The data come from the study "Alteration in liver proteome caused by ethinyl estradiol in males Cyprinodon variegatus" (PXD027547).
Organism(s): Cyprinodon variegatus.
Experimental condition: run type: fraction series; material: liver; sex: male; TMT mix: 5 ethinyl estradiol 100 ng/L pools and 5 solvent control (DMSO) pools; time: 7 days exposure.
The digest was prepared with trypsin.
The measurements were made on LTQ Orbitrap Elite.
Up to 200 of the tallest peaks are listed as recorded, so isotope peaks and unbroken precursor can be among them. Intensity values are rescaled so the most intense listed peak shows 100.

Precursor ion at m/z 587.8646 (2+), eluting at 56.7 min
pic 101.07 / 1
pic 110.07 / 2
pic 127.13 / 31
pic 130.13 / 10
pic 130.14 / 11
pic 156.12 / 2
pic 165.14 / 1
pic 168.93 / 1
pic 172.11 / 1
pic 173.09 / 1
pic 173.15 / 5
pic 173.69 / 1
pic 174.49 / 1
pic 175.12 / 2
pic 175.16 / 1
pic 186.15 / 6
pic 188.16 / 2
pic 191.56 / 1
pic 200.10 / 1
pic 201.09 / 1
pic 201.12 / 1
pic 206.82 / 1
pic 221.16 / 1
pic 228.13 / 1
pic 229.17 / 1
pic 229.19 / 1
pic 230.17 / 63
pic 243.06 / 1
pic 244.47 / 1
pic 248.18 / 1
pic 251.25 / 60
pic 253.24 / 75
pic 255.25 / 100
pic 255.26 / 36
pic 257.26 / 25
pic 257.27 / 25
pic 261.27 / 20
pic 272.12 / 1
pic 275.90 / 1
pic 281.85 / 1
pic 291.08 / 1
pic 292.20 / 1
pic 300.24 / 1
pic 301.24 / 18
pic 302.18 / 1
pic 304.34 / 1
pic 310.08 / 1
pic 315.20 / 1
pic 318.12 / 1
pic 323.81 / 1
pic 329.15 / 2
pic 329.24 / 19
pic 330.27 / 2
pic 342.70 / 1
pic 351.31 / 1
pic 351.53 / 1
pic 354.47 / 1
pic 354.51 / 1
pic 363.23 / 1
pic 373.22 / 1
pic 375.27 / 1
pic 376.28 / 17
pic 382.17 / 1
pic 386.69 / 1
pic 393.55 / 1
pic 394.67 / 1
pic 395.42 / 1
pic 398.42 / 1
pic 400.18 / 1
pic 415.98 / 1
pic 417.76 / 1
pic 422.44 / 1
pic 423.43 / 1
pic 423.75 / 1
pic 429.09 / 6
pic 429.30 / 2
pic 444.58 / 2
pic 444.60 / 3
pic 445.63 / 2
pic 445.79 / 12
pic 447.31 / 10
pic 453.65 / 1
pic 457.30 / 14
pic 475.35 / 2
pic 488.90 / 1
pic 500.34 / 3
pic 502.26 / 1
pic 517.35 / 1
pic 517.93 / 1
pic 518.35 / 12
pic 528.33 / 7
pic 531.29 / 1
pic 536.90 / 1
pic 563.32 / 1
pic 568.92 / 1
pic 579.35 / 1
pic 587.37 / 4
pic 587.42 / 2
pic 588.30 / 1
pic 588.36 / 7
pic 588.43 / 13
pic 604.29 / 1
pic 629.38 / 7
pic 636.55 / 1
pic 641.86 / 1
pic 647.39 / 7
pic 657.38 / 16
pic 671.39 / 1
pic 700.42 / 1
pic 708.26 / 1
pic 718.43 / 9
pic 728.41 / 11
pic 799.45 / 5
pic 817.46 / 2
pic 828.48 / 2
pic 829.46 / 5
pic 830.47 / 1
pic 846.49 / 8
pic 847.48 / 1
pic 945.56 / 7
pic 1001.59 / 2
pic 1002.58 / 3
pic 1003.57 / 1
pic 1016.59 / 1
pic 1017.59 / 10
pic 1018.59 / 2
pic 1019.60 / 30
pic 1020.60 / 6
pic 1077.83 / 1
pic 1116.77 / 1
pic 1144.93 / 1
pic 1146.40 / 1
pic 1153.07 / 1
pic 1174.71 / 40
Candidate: (tmt)-VQAEAAK(tmt)
Match confidence: firm, 99%
Not ruled out: nothing close
Modified residues: a TMT 6/10/11-plex tag on the N-terminus and a TMT 6/10/11-plex tag on K7
Mass error: +2.0 ppm
Explained intensity: 34%
Backbone bonds with an ion: 6 of 6
Protein match: Antifreeze protein type IV (A0A3Q2EI03)
Position in protein: 85-91
Protein's organism: Cyprinodon variegatus
Observed mass: 1173.715 Da
Fragment matches: y_1 = 376.28; y_2 = 447.31; y_3 = 518.35; y_4 = 647.39; y_5 = 718.43; y_6 = 846.49; y_6++ = 423.75; b_1 = 329.24; b_2 = 457.30; b_3 = 528.33; b_4 = 657.38; b_5 = 728.41; b_6 = 799.45; y_4-H2O = 629.38; y_5-H2O = 700.42; y_6-H2O = 828.48; y_6-NH3 = 829.46; a_1 = 301.24; a_2 = 429.30; a_3 = 500.34; prec-NH3++ = 579.35; internal AEA = 272.12; internal QAE = 329.15; internal QAEA = 400.18; imm Q = 101.07; tag ion = 230.17; tag reporter = 127.13; tag reporter = 130.13; tag reporter = 130.14; y_6-NH3 M+1 = 830.47